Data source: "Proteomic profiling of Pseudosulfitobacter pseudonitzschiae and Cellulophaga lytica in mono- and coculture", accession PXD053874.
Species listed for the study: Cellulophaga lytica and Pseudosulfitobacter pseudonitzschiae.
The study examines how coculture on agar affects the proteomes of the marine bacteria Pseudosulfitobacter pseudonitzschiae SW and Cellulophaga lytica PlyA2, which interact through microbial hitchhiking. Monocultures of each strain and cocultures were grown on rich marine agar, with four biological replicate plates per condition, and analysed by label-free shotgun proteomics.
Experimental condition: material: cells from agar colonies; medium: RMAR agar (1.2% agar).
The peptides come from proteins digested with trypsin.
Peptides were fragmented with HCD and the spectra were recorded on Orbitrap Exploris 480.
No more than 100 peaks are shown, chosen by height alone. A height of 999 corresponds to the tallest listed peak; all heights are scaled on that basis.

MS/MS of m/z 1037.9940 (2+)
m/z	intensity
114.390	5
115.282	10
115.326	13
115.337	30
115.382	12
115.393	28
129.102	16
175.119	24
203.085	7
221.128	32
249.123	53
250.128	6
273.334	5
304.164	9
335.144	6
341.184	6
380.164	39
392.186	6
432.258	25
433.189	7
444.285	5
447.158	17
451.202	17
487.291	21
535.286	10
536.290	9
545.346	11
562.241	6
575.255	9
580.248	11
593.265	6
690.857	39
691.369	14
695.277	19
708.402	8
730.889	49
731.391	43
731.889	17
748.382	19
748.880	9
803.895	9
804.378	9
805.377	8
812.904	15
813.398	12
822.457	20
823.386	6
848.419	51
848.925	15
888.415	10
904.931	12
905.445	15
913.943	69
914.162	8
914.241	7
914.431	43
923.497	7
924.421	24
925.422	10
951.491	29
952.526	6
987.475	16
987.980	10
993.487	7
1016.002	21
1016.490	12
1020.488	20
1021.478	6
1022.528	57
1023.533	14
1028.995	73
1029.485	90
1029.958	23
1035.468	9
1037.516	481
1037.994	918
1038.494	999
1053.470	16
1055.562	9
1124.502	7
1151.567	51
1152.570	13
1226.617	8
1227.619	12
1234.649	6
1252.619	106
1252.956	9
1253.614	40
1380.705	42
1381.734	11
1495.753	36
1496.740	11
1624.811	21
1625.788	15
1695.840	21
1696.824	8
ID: TFMAEDKTEAENYIKER (almost certain, 99%)
Mods: none
Chemical formula: C89H139N23O32S
Monoisotopic mass: 2073.9677 Da
Mass error: +2.8 ppm
Matched intensity: 72%
Backbone bonds with an ion: 16 of 16
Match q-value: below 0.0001
Neutral mass: 2073.973 Da
Identified fragments: 1038.494: precursor²⁺ iso1, 1037.994: precursor²⁺, 1252.619: y10, 1028.995: precursor-H2O²⁺, 913.943: y15²⁺, 1022.528: y8, 249.123: b2, 1151.567: y9, 848.419: y14²⁺, 1380.705: y11, 1253.614: y10 iso1, 380.164: b3, 690.857: y11²⁺, 1495.753: y12, 221.128: a2, 951.491: y7, 432.258: y3, 175.119: y1, 924.421: b8, 1624.811: y13, 1695.840: y14, 822.457: y6, 695.277: b6, 748.382: y12²⁺, 451.202: b4, 447.158: int MAED, 1053.470: b9, 987.475: y16²⁺, 812.904: y13²⁺, 848.925: y14²⁺ iso1, 1023.533: y8 iso1, 691.369: y5-NH3, 1152.570: y9 iso1, 904.931: y15-H2O²⁺, 545.346: y4, 580.248: b5, 987.980: y16²⁺ iso1, 925.422: b8 iso1, 748.880: y12²⁺ iso1, 804.378: y13-NH3²⁺, 304.164: y2, 803.895: y13-H2O²⁺, 1035.468: b9-H2O, 708.402: y5, 433.189: b4-H2O, 1124.502: b10, 203.085: int MA, 823.386: b7, 562.241: b5-H2O, 250.128: b2 iso1